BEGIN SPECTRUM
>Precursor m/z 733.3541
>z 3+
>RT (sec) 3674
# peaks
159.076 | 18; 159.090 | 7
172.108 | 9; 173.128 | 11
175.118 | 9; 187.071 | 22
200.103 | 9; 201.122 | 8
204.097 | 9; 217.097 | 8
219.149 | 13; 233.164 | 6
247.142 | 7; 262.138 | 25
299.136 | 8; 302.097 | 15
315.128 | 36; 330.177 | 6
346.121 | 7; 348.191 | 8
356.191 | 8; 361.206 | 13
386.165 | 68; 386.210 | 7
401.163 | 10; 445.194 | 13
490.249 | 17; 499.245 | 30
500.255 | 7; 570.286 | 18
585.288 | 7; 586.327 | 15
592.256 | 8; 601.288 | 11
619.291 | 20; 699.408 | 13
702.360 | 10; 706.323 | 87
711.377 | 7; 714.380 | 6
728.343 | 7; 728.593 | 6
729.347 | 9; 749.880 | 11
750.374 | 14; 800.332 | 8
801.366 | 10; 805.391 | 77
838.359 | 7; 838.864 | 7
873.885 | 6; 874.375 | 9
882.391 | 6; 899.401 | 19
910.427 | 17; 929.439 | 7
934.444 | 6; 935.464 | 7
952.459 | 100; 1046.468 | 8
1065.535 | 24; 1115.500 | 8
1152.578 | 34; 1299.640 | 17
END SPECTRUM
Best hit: DAQAIADDVFSLFVSEEVDK (99%)
Monoisotopic mass: 2197.0427 Da
Explained intensity: 74%
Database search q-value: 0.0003
Precursor neutral mass: 2197.040 Da
Order not shown by the fragments: D1-A2, D19-K20
Fragment ions:
159.076  a_2
172.108  AQ-CO internal
173.128  SL-CO internal
187.071  b_2
200.103  AQ internal
201.122  SL internal
219.149  VF-CO internal
247.142  VF internal
262.138  y_2
302.097  ADD internal
315.128  b_3
330.177  FSL-H2O internal
346.121  SEE internal
348.191  FSL internal
361.206  y_3
386.165  b_4
401.163  ADDV internal
445.194  VSEE internal
490.249  y_4
499.245  b_5
570.286  b_6
619.291  y_5
706.323  y_6
800.332  b_8
805.391  y_7
899.401  b_9
934.444  y_8-H2O
952.459  y_8
1046.468  b_10
1065.535  y_9
1115.500  b_11-H2O
1152.578  y_10
1299.640  y_11

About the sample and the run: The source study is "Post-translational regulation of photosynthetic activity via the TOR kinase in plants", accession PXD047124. The sample is from Nicotiana benthamiana. Sample conditions: material: leaf; treatment: vehicle (DMSO). Digested with trypsin. The measurements used Q Exactive as the mass spectrometer and HCD for fragmentation.